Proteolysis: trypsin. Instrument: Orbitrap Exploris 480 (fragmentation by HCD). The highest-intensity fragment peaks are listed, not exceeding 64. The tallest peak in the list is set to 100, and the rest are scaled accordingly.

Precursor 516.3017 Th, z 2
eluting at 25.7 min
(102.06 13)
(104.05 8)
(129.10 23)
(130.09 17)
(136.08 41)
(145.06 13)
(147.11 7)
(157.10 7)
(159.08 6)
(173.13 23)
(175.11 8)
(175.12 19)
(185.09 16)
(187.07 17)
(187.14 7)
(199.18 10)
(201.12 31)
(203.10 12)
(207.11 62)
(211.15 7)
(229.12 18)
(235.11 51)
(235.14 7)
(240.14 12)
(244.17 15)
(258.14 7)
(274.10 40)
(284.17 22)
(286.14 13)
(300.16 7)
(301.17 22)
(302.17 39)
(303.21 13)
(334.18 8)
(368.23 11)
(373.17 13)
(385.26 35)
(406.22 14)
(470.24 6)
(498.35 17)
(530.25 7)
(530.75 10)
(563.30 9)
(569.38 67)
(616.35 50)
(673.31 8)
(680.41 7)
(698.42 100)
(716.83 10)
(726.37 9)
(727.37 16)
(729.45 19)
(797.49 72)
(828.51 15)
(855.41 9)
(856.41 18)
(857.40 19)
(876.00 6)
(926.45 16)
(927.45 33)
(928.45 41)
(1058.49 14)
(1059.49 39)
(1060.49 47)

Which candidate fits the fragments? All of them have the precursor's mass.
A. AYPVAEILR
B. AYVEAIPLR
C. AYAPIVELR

AYVEAIPLR, option B.

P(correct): 0.99
Peak labels: 698.42 y6 | 797.49 y7 | 569.38 y5 | 207.11 a2 | 235.11 b2 | 136.08 immonium Y | 385.26 y3 | 498.35 y4 | 102.06 immonium E | 368.23 y3-NH3 | 334.18 b3 | 680.41 y6-H2O | 300.16 int. VEA
Likely interfering peptide: ISGEVMAEYMEKR (3+, m/z 514.92): 201.12 b2 | 258.14 b3 | 303.21 y2 | 563.30 y4 | 726.37 y5 | 855.41 y6 | 926.45 y7